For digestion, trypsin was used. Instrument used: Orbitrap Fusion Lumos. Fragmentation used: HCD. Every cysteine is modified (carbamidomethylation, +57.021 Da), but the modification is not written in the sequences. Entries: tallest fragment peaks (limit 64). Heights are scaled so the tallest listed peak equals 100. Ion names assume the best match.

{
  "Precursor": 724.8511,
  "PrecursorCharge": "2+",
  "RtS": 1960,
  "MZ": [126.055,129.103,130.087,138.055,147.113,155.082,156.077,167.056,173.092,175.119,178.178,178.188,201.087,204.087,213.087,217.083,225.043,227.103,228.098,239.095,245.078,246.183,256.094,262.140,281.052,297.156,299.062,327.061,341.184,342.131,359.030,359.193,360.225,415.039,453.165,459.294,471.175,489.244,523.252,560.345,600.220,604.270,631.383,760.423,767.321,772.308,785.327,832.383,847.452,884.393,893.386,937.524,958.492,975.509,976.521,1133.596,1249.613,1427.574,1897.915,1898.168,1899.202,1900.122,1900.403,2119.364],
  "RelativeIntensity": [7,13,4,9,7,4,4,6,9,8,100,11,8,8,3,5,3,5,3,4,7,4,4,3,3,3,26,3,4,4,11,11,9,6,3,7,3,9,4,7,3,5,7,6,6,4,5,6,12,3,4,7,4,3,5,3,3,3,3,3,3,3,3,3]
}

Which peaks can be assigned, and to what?
129.103 is y_1-H2O; 847.452 is y_8; 360.225 is y_3; 173.092 is a_2; 201.087 is b_2; 560.345 is y_5; 459.294 is y_4; 147.113 is y_1; 631.383 is y_6; 760.423 is y_7; 130.087 is y_1-NH3; 958.492 is y_9-NH3; 246.183 is y_2; 975.509 is y_9; 1133.596 is y_11

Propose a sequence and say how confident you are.
AEDGTQSEATVNVK
Probability correct: 0.99

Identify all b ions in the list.
b2.

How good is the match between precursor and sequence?
Calculated m/z 724.8468 implies an error of +5.9 ppm.

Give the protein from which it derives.
Neural cell adhesion molecule 1 (Ncam1, P13595, Mus musculus), residues 100 to 113.

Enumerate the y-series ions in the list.
y1, y2, y3, y4, y5, y6, y7, y8, y9 and y11.